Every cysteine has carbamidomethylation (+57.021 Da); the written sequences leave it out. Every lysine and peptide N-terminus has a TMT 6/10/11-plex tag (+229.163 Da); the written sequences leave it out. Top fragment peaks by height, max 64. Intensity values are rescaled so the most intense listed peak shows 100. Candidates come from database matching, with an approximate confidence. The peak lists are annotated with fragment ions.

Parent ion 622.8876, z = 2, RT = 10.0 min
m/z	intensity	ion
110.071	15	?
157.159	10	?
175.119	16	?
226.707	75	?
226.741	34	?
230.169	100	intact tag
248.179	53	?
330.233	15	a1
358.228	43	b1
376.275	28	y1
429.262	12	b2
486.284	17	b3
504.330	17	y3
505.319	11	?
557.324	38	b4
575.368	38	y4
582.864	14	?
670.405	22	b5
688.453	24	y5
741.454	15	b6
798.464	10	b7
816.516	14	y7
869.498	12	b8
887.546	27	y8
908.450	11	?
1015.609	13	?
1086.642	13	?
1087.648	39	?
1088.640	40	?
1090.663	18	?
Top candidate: QAGAIAGAK (prob. 99%)
Cleavages seen: 8 of 8; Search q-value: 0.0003; Order taken from the database: none

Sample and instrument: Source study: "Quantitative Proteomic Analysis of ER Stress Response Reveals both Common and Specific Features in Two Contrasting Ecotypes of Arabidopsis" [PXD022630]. The sample material stems from Arabidopsis thaliana. Sample conditions: material: whole seedlings. Peptides were generated by digestion with trypsin. Measured on Q Exactive (HCD).